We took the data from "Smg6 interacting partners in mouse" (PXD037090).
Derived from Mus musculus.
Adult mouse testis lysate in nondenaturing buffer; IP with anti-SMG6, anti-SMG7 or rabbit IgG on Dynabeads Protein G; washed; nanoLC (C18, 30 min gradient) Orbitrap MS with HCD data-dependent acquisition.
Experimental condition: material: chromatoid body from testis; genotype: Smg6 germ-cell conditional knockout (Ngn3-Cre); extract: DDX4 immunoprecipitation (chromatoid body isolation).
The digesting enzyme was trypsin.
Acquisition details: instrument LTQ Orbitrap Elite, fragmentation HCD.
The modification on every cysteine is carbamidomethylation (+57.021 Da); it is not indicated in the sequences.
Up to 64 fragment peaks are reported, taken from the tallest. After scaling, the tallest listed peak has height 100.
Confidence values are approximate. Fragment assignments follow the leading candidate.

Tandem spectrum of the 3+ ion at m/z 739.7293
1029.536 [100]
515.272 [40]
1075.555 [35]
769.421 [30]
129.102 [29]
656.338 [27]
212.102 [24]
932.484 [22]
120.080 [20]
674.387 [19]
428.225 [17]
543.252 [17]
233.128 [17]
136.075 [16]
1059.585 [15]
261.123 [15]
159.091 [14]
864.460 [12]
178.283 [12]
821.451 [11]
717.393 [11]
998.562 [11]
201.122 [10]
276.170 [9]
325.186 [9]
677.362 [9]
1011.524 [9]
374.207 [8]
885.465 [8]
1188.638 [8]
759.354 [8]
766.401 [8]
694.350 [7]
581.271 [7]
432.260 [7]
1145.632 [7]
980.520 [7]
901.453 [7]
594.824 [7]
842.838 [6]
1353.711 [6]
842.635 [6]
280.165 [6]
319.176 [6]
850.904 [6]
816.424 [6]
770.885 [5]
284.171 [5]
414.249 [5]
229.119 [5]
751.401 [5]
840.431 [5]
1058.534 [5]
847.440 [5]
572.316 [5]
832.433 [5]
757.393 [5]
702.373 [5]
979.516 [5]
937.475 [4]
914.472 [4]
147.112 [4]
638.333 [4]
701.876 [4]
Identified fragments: y1 +K = 147.112 | y2 +H = 284.171 | y4 +GS = 428.225 | y5 +D = 543.252 | y6 +I = 656.338 | y7 +L = 769.421 | y8 +Y = 932.484 | y9 +P = 1029.536 | y9(2+) = 515.272 | y12 +PNL = 1353.711 | y12(2+) = 677.362 | b2 +[+43.0058]-FK = 319.176 | b3 +L = 432.260 | b6 +GLD = 717.393 | b7 +F = 864.460 | b9 +PN = 1075.555 | b10 +L = 1188.638 | b10(2+) = 594.824 | y1-H2O = 129.102 | y8-H2O = 914.472 | y9-H2O = 1011.524 | b3-H2O = 414.249 | b7-NH3 = 847.440 | b9-NH3 = 1058.534 | LD-CO internal = 201.122 | PN internal = 212.102 | LD internal = 229.119 | PY-CO internal = 233.128 | PY internal = 261.123 | PNL internal = 325.186 | LPY internal = 374.207 | immonium F = 120.080 | immonium Y = 136.075
Call: [+43.0058]-FKLGLDFPNLPYLIDGSHK 80%
Measured neutral mass: 2216.166 Da